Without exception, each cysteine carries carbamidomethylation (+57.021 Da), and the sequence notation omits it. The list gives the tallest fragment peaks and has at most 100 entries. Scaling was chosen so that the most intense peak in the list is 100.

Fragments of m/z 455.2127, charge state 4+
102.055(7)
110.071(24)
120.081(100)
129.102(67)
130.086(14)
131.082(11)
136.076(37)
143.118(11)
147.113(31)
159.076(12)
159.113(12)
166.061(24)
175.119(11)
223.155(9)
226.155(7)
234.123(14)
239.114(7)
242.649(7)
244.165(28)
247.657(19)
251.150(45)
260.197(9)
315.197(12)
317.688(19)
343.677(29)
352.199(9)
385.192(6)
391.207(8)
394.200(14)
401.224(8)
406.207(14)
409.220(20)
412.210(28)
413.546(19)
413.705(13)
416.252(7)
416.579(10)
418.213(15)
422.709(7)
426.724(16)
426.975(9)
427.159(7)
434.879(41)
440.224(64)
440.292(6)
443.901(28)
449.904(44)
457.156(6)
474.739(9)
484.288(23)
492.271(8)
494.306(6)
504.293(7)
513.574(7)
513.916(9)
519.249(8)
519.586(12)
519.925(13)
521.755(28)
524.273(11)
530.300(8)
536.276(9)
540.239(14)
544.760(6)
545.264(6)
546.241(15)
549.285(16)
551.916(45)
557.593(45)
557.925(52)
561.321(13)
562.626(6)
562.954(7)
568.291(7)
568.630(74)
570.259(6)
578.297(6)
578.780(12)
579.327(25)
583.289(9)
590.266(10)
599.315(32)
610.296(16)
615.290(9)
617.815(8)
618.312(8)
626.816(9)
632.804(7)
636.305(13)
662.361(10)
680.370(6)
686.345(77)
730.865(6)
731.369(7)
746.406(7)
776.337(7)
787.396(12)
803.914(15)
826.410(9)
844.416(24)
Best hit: FDRENNYSRPSYNR (high)
Modifications: none
Theoretical neutral mass: 1816.8241 Da
Intensity explained: 24%
Peaks accounted for: 120.08 = immonium F | 440.22 = y7(2+) | 557.93 = y13(3+) iso1 | 557.59 = y13(3+) | 136.08 = immonium Y | 521.76 = y8(2+) | 636.31 = y5 | 519.93 = y12(3+) iso2 | 519.59 = y12(3+) iso1 | 578.78 = y9(2+) | 175.12 = y1 | 519.25 = y12(3+) | 391.21 = a3 | 102.06 = immonium E | 776.34 = b6 | 570.26 = y9-NH3(2+)
Another precursor seems to contribute: IHTGIGTSDSHIK, 3+, precursor 455.91. Ions: 147.11 = y1 | 251.15 = b2 | 260.20 = y2 | 352.20 = b3 | 409.22 = b4 | 484.29 = y4 | 579.33 = b6 | 599.32 = y5 | 680.37 = b7 | 686.35 = y6 | 787.40 = y7 | 844.42 = y8

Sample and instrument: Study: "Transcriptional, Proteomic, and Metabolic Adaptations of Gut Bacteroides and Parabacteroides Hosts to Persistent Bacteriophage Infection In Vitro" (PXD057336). Proteins were subjected to digestion with trypsin. Data were collected with HCD fragmentation on Orbitrap Exploris 480.